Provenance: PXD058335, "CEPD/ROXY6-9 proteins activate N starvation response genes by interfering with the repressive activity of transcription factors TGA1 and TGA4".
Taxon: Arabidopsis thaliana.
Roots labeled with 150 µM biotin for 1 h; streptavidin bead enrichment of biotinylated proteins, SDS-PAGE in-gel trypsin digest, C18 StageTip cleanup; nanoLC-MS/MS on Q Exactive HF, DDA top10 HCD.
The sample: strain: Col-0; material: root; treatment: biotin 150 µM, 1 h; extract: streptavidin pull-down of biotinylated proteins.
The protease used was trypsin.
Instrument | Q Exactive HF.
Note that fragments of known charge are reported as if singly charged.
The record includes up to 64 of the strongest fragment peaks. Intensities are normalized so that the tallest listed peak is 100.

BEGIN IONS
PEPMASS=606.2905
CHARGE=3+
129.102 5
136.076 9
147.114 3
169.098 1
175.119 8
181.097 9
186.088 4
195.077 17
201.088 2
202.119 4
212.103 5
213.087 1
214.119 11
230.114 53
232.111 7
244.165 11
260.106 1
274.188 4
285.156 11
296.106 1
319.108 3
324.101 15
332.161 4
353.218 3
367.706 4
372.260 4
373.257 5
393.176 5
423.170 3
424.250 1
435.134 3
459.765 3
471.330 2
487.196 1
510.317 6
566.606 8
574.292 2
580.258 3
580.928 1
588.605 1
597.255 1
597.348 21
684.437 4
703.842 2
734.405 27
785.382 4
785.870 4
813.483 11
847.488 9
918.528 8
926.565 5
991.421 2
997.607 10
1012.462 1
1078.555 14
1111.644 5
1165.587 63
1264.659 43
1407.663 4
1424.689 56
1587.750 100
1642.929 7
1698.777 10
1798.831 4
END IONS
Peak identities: 175.119 is y1, 274.188 is y2, 373.257 is y3, 510.317 is y4, 597.348 is y5, 734.405 is y6, 367.706 is y6^2+, 847.488 is y7, 424.250 is y7^2+, 918.528 is y8, 459.765 is y8^2+, 1078.555 is y9, 1165.587 is y10, 1264.659 is y11, 1424.689 is y12, 1587.750 is y13, 230.114 is b2, 393.176 is b3, 574.292 is y10-18^2+, 1407.663 is y12-17, 703.842 is y12-18^2+, 785.382 is y13-18^2+, 785.870 is y13-17^2+, 1698.777 is y14-17, 212.103 is b2-18, 213.087 is b2-17, 202.119 is a2, 232.111 is internal-C(+57.02)V-28, 260.106 is internal-C(+57.02)V, 296.106 is internal-YC(+57.02)-28, 319.108 is internal-SC(+57.02)A, 324.101 is internal-YC(+57.02), 423.170 is internal-YC(+57.02)V, 136.076 is Y immonium
Candidate sequences:
1) TQYC(+57.02)VSC(+57.02)AIHSHVVR (secure)
PTMs: carbamidomethylation on C4 and carbamidomethylation on C7
Precursor mass error: -0.7 ppm
Explained intensity: 77%
Observed mass: 1815.850 Da